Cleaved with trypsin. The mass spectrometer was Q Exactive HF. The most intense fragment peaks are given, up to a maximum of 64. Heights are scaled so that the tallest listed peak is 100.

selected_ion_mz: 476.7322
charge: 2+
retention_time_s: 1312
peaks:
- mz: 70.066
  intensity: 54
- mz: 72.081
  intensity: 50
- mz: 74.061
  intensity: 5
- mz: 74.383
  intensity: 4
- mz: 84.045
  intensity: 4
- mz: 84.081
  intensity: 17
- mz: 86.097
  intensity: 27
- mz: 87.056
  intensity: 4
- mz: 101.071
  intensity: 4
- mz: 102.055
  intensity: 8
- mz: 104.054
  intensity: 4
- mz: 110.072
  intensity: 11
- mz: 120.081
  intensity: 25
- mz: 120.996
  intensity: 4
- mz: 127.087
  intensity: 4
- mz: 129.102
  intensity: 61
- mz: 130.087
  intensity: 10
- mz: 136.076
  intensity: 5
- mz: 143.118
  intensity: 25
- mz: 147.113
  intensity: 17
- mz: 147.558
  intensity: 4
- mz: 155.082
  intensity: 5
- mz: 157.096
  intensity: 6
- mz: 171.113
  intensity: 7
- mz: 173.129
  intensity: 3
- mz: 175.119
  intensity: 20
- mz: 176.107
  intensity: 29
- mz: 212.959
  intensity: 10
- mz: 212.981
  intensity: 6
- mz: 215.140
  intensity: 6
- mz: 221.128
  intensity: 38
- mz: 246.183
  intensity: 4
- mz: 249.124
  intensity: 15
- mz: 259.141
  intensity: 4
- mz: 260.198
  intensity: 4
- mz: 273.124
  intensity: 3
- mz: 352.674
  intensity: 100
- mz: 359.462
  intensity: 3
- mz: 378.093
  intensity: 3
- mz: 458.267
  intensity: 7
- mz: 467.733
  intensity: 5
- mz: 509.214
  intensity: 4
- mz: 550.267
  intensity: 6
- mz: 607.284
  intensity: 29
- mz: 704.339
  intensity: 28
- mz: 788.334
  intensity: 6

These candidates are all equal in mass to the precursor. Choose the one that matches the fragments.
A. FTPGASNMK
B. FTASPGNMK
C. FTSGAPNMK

A, peptide FTPGASNMK. Matched b and y ions per candidate: 6 for A, 4 for B and 4 for C.

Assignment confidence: 95%
Identified fragments: 147.113 y1+; 550.267 y5+; 607.284 y6+; 704.339 y7+; 352.674 y7++; 249.124 b2+; 129.102 y1-H2O+; 130.087 y1-NH3+; 788.334 b8-H2O+; 221.128 a2+; 467.733 p-H2O++; 127.087 internal PG-CO; 155.082 internal PG; 70.066 immonium P; 74.061 immonium T; 84.081 immonium K-NH3; 87.056 immonium N; 104.054 immonium M; 120.081 immonium F